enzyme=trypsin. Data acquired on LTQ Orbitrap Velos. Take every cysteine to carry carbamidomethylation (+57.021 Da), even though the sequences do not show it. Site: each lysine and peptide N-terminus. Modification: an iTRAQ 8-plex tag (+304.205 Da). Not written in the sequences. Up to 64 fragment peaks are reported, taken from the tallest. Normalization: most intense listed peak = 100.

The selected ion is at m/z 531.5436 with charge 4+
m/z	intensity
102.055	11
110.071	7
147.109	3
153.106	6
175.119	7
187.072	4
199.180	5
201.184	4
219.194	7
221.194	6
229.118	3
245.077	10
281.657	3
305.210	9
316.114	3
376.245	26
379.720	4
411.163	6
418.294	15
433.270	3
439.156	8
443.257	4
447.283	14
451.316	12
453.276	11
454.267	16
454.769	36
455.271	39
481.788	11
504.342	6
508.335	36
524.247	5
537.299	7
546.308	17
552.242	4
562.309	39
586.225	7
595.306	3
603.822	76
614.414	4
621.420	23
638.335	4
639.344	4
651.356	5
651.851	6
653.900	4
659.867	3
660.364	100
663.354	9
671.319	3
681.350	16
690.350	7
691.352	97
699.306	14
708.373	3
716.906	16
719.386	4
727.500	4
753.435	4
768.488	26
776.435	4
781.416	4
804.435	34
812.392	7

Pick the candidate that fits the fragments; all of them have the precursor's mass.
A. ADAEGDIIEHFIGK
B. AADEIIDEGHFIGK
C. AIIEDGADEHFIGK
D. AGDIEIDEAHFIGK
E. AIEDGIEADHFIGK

B, AADEIIDEGHFIGK.

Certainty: firm, 99%
Explained peaks:
451.32 y1
508.34 y2
621.42 y3
768.49 y4
453.28 y5^2
481.79 y6^2
546.31 y7^2
603.82 y8^2
660.36 y9^2
716.91 y10^2
781.42 y11^2
376.25 b1
447.28 b2
562.31 b3
691.35 b4
804.44 b5
537.30 y7-H2O^2
595.31 y8-NH3^2
651.36 y9-H2O^2
651.85 y9-NH3^2
663.35 a4
187.07 int AD
229.12 int ID
245.08 int DE
316.11 int ADE
439.16 int DEGH
102.06 immonium E
110.07 immonium H
305.21 intact tag